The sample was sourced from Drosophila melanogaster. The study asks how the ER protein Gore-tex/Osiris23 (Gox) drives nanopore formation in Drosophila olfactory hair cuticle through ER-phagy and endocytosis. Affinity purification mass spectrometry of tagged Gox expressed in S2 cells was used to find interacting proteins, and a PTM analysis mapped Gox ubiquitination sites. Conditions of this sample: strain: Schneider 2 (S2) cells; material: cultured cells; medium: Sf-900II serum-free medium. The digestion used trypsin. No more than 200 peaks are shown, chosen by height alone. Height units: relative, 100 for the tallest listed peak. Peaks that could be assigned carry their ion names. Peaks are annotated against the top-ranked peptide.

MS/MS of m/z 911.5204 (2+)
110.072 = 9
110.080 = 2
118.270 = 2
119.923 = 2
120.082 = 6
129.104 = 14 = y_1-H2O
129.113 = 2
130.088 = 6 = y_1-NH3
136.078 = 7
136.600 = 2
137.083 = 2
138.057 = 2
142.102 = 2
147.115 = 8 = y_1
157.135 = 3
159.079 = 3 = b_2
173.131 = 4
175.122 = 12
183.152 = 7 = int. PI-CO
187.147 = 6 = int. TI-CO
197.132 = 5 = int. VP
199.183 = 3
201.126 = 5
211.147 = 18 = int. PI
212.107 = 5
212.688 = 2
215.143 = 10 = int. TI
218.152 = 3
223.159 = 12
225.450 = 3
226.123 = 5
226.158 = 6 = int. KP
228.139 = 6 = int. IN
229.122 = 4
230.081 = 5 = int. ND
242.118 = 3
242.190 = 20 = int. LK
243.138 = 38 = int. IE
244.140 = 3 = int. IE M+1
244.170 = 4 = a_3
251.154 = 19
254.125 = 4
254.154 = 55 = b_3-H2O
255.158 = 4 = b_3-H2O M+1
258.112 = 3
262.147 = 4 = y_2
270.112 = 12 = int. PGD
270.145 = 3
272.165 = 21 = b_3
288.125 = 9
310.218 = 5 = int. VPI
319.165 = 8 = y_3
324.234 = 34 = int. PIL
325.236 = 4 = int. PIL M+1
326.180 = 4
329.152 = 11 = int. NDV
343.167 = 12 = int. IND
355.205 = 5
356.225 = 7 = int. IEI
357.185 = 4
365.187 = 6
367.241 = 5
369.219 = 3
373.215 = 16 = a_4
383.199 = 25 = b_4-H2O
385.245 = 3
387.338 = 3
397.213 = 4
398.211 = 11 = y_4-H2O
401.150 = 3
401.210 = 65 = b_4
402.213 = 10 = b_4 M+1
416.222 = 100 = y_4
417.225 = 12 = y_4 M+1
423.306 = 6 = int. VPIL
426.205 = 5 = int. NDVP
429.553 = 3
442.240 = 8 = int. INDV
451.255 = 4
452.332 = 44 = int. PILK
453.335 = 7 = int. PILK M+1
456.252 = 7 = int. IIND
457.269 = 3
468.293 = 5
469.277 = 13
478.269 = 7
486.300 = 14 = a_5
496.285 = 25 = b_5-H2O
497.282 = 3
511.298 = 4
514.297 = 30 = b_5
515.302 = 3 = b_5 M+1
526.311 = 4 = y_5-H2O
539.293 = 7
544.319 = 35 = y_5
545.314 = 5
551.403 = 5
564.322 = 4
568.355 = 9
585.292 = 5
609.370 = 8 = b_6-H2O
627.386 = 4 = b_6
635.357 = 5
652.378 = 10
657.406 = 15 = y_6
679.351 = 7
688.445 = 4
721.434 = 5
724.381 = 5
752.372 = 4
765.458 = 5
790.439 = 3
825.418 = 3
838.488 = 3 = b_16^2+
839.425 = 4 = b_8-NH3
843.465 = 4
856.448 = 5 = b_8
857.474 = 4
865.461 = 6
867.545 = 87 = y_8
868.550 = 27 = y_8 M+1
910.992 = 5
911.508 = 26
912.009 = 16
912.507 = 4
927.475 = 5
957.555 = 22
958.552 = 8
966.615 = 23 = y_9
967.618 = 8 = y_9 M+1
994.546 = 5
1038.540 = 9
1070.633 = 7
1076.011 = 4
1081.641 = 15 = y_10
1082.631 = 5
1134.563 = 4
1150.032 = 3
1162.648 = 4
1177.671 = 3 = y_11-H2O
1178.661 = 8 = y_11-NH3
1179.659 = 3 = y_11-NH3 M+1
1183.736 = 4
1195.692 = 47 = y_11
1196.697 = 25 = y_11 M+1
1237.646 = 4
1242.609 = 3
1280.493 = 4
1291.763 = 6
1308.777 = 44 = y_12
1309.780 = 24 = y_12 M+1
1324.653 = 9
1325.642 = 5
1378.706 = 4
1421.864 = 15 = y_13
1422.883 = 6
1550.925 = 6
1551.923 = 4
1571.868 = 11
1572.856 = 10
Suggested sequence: GTIEIINDVPILKPGDK
How sure: secure, 99%
Calculated monoisotopic mass: 1821.0248 Da
Mass error: +0.8 ppm
Intensity explained: 68%
From protein: Large ribosomal subunit protein uL10 (RpLP0, P19889)
Neutral mass: 1821.026 Da
Order not fixed by the main ion series: G1-T2, P10-I11